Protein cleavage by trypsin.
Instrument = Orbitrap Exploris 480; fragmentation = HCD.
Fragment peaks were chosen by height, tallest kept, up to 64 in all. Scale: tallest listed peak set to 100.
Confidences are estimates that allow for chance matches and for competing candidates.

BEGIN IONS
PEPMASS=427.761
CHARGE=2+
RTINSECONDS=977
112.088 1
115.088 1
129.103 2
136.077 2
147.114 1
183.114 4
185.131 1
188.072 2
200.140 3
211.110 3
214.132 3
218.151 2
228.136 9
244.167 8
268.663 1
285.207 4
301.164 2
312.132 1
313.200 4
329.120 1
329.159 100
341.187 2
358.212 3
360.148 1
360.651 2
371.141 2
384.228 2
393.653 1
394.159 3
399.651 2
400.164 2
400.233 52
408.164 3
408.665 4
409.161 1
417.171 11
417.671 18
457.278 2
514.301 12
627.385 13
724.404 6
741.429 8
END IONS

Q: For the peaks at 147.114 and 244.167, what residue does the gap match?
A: The residue mass of proline (P) is 97.053, which matches the gap of 97.053.

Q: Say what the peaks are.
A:
ion	m/z
y1	147.114
y2	244.167
y3	358.212
y4	457.278
y5	514.301
y6	627.385
y7	741.429
b2	228.136
y1-H2O	129.103
y3-NH3	341.187
y7-NH3	724.404
b2-NH3	211.110
a2	200.140
internal-NLGV	384.228

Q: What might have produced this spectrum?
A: LNLGVNPK (almost certain)

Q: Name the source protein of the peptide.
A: Large ribosomal subunit protein uL1 (rplA, A0A4P6HIM8, Solidesulfovibrio carbinolicus), residues 46 to 53.

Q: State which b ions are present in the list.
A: b2.

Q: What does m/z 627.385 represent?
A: m/z 627.385 represents y6, namely the last 6 residues (LGVNPK), charge 1+.